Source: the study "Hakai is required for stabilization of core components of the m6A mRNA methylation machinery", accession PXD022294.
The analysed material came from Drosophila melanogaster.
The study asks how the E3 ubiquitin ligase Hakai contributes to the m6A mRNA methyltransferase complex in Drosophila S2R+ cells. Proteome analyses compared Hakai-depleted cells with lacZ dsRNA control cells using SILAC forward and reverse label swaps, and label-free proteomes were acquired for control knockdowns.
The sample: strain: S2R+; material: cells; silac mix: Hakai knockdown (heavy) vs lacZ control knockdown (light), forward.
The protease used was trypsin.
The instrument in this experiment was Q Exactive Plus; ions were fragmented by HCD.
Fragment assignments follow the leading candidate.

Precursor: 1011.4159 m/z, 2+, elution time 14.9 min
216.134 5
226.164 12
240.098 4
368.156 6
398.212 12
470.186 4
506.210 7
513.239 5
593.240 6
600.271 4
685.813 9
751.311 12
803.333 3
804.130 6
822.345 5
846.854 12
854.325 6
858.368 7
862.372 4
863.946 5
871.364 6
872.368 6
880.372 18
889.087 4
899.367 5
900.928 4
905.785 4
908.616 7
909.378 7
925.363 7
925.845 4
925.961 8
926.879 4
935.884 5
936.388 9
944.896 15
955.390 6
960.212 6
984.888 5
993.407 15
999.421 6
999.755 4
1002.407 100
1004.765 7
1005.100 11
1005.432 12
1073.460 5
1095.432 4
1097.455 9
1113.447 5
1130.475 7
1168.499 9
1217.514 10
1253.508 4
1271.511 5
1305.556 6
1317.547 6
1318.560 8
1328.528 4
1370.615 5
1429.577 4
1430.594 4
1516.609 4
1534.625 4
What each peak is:
| m/z | ion |
|---|---|
| 506.210 | y4 |
| 593.240 | y5 +S |
| 751.311 | y7 +GT |
| 822.345 | y8 +A |
| 909.378 | y9 +S |
| 1097.455 | y11 +ST |
| 1168.499 | y12 +A |
| 1305.556 | y13 +H |
| 1534.625 | y15 +ND |
| 803.333 | y16²⁺ +A |
| 846.854 | y17²⁺ +S |
| 854.325 | b8 |
| 925.363 | b9 +A |
| 1113.447 | b11 +ST |
| 1271.511 | b13 +SA |
| 1328.528 | b14 +G |
| 1429.577 | b15 +T |
| 1516.609 | b16 +S |
| 880.372 | b18²⁺ +KD |
| 944.896 | b19²⁺ +E |
| 993.407 | y10-NH3 |
| 470.186 | b5-H2O |
| 1095.432 | b11-H2O |
| 1253.508 | b13-H2O |
| 871.364 | b18-H2O²⁺ |
| 935.884 | b19-H2O²⁺ |
| 936.388 | b19-NH3²⁺ |
| 1002.407 | precursor-H2O²⁺ |
| 216.134 | internal SK |
Best match: (ac)-ASESANDHASTSAGTSKDED (75%)
Measured neutral mass: 2020.817 Da